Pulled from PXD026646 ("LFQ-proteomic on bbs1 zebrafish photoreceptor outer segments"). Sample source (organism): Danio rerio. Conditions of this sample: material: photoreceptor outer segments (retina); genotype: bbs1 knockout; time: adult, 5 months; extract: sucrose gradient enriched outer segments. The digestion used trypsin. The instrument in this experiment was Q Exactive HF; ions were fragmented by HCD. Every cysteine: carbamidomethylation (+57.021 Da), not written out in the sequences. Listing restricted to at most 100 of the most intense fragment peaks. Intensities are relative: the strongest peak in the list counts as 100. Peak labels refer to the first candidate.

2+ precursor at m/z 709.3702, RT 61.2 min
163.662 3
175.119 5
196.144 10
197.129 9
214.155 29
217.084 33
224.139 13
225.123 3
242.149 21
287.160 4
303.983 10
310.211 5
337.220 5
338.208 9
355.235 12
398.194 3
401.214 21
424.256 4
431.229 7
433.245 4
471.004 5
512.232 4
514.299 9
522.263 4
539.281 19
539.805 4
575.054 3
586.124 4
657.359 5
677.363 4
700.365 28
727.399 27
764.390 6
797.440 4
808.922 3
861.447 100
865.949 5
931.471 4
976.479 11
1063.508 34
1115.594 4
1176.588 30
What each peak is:
861.45	y7
1063.51	y9
1176.59	y10
214.16	a2
700.37	precursor-H2O²⁺
242.15	b2
401.21	y3
539.28	b5-H2O
224.14	b2-H2O
355.24	b3
976.48	y8
514.30	y4
338.21	b3-NH3
431.23	y7²⁺
764.39	y6
175.12	y1
337.22	b3-H2O
677.36	y5
424.26	b4-H2O
225.12	b2-NH3
Call: QLISDPSYLPER
Probability: 0.99
Mass error: +0.7 ppm
Intensity explained: 70%
Bonds covered: 9 of 11
Source protein: Rab GDP dissociation inhibitor (zgc:112334, A0A0R4IED7)
Protein's organism: Danio rerio
Measured neutral mass: 1416.726 Da
Order not shown by the fragments: Q1-L2, P10-E11